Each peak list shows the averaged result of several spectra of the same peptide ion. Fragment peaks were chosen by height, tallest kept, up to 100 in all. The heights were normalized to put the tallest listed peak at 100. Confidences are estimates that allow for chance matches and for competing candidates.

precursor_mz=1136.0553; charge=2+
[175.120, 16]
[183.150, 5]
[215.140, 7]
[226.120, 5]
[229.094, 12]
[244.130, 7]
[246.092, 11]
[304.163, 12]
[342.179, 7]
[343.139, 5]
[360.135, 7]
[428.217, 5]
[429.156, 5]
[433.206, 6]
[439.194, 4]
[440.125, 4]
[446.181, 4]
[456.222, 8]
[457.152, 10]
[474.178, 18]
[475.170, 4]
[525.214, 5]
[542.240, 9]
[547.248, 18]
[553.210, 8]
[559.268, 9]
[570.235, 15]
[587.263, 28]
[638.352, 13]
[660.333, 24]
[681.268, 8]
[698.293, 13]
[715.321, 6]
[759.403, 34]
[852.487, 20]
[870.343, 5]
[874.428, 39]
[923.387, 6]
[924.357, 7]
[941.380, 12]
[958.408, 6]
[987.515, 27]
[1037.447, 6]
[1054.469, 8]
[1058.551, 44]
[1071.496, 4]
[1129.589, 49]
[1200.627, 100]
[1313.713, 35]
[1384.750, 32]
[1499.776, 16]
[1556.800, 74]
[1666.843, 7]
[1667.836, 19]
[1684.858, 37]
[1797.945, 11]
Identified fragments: 175.120 y1 | 229.094 int. NN | 246.092 b2 | 304.163 y2 | 342.179 int. NNL | 343.139 int. NNN | 360.135 b3 | 433.206 y3 | 446.181 a4 | 456.222 int. NNNL | 457.152 b4-17 | 474.178 b4 | 547.248 y4 | 559.268 a5 | 570.235 b5-17 | 587.263 b5 | 660.333 y5 | 698.293 b6-17 | 715.321 b6 | 759.403 y6 | 870.343 b8-17 | 874.428 y7 | 941.380 b9-17 | 958.408 b9 | 987.515 y8 | 1054.469 b10-17 | 1058.551 y9 | 1071.496 b10 | 1129.589 y10 | 1200.627 y11 | 1313.713 y12 | 1384.750 y13 | 1499.776 y14 | 1556.800 y15 | 1666.843 y16-18 | 1667.836 y16-17 | 1684.858 y16 | 1797.945 y17
Top hit: MNNNLQGDAIAAAIDVLNEER
How sure: 99%
Modifications: none | Bonds covered: 19 of 20 | Order not fixed by the main ion series: M1-N2

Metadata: The sample originates from Escherichia coli. Fragmentation = HCD.